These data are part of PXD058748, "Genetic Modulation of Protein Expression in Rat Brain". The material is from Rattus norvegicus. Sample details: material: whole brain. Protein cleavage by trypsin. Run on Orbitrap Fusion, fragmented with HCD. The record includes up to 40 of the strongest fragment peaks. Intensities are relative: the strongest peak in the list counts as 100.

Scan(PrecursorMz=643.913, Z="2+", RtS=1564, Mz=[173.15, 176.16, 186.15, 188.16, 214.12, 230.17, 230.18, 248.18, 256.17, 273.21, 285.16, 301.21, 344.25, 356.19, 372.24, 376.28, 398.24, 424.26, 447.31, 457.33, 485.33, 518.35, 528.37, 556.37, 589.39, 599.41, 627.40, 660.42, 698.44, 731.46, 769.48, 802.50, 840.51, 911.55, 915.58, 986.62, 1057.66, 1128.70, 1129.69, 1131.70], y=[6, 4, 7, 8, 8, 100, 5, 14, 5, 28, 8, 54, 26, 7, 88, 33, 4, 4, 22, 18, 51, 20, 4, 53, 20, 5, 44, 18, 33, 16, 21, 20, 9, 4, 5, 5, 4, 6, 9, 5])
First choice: (tmt)-AAIAAAAAAK(tmt) (very high)
Elemental formula: C52[13C]8H105N13[15N]2O15
Matched intensity: 90%
Observed mass: 1285.811 Da
Explained peaks: {"AAA internal": 214.12, "tag ion": 230.17, "AIA internal": 256.17, "a1+": 273.21, "AAAA internal": 285.16, "b1+": 301.21, "a2+": 344.25, "b2+": 372.24, "y1+": 376.28, "y2+": 447.31, "a3+": 457.33, "b3+": 485.33, "y3+": 518.35, "a4+": 528.37, "b4+": 556.37, "y4+": 589.39, "a5+": 599.41, "b5+": 627.40, "y5+": 660.42, "b6+": 698.44, "y6+": 731.46, "b7+": 769.48, "y7+": 802.50, "b8+": 840.51, "b9+": 911.55, "y8+": 915.58, "y9+": 986.62}